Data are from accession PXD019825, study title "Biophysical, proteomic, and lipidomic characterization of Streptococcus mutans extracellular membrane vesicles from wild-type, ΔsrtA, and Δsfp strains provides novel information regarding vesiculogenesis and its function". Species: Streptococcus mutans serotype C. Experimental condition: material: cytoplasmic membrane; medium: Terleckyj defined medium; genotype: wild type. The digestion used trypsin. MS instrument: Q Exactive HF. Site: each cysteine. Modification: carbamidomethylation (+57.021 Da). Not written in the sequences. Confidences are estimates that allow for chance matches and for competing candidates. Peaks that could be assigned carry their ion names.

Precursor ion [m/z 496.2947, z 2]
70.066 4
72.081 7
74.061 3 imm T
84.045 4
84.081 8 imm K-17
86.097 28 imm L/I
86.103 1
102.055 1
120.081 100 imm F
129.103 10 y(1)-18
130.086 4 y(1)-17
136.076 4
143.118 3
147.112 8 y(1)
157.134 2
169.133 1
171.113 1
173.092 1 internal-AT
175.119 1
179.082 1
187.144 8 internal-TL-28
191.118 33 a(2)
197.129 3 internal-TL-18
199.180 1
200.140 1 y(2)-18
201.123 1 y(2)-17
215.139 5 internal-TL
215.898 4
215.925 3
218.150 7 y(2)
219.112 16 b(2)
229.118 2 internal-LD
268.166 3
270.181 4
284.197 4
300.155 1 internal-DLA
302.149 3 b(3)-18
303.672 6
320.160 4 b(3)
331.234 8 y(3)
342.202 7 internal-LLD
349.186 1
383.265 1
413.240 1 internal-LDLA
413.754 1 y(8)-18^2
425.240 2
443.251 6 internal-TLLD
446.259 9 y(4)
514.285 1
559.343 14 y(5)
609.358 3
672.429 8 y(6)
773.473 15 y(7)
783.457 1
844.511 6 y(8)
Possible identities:
- FATLLDLAK	0.99
Modifications: none
Molecular formula: C47H78N10O13
Error: -0.1 ppm
Taxon: Streptococcus mutans
Neutral mass: 990.575 Da